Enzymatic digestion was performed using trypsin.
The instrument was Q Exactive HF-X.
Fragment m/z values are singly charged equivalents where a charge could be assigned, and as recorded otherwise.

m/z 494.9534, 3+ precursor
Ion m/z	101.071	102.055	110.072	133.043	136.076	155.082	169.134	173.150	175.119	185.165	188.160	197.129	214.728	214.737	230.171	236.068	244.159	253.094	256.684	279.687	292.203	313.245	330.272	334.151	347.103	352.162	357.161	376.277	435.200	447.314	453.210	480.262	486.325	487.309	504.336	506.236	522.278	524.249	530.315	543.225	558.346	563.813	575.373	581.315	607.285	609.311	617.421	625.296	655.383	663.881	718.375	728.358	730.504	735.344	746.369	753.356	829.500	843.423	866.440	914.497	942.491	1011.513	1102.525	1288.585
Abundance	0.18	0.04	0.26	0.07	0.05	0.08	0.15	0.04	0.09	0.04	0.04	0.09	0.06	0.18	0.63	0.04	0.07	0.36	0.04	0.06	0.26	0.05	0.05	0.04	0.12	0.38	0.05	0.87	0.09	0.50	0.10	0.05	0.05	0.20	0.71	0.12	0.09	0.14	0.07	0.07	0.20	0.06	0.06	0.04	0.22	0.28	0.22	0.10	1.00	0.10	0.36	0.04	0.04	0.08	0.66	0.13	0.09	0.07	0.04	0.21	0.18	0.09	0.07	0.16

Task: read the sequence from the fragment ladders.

Precursor at m/z 494.9534 and 3+, hence neutral mass 1481.838 Da.

With water plus a proton (19.018) as the starting point, the y ladder from the C-terminus reads:
y1 376.277: +357.259 = K(+229.16)
y2 504.336: +128.059 = Q
y3 617.421: +113.085 = L/I
y4 730.504: +113.083 = L/I
How far from the last y ion to MH+? 752.34 = a gap of unknown composition

b series read N-terminus first; origin at a proton (1.007):
b2 253.094: +252.087 = tentatively D + H, order unknown
b3 352.162: +99.068 = V
b4 453.210: +101.048 = T
b5 524.249: +71.039 = A
b6 625.296: +101.047 = T
b7 753.356: +128.060 = Q
b8 866.440: +113.084 = L/I
From the final b ion to the whole peptide (MH+ minus water): 598.40 = a gap of unknown composition

These singly charged ions give only part of the sequence: [gap 252.087]VTATQLLQK(tmt). Each L may be isoleucine.

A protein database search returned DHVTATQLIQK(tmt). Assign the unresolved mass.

Gap 252.087 -> DH (252.086)
Its calculated mass is 1481.840 Da, and the precursor gives 1481.838.

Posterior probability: 0.99
Fragment assignments:
imm(Q): 101.07
imm(H): 110.07
cleaved tag: 230.17
y2-NH3(2+): 244.16
b2: 253.09
b3-H2O: 334.15
b3: 352.16
y1: 376.28
b4-H2O: 435.20
b4: 453.21
y2-H2O: 486.33
y2-NH3: 487.31
y2: 504.34
b5-H2O: 506.24
b5: 524.25
b6-H2O: 607.29
y3: 617.42
b6: 625.30
y4: 730.50
b7-H2O: 735.34
b7: 753.36
b8: 866.44